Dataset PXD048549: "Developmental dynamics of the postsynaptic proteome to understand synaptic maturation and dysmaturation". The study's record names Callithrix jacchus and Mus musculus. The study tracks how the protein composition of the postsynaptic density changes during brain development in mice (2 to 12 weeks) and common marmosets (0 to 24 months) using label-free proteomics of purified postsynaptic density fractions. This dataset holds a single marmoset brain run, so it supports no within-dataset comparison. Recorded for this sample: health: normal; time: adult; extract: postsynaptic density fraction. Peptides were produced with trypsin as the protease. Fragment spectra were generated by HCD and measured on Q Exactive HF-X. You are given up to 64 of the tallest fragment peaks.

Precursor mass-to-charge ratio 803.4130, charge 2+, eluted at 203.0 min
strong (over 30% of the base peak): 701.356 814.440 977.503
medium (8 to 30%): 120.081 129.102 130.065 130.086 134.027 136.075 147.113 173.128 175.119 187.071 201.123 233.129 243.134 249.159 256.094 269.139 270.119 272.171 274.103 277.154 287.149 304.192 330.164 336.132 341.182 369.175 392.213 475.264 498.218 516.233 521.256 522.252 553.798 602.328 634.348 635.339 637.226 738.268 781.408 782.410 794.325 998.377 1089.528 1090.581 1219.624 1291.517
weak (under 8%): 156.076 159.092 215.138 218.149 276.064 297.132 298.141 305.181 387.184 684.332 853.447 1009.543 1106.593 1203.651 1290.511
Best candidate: ADSIEIYIPEAQTR
Certainty: secure
Not ruled out: none
Modified residues: none; Formula: C70H112N18O25; Backbone bonds with an ion: 9 of 13; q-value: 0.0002; Precursor neutral mass: 1604.811 Da; Residues the ladder does not order: A1-D2, P9-E10, A11-T13
Marked peaks: 175.119 = y1, 475.264 = y4, 701.356 = y6, 814.440 = y7, 977.503 = y8, 1090.581 = y9, 1219.624 = y10, 187.071 = b2, 274.103 = b3, 387.184 = b4, 516.233 = b5, 684.332 = y6-NH3, 256.094 = b3-H2O, 369.175 = b4-H2O, 498.218 = b5-H2O, 173.128 = internal SI-CO, 201.123 = internal SI, 215.138 = internal IE-CO, 243.134 = internal IE, 249.159 = internal IY-CO, 277.154 = internal IY, 298.141 = internal PEA, 330.164 = internal SIE, 136.075 = immonium Y
Further peaks fit a co-eluting peptide: QWC[Carboxymethyl]NC[Carboxymethyl]AFLESSAK, charge 2, m/z 801.83; its peaks: 147.113 = y1, 218.149 = y2, 305.181 = y3, 392.213 = y4, 521.256 = y5, 781.408 = y7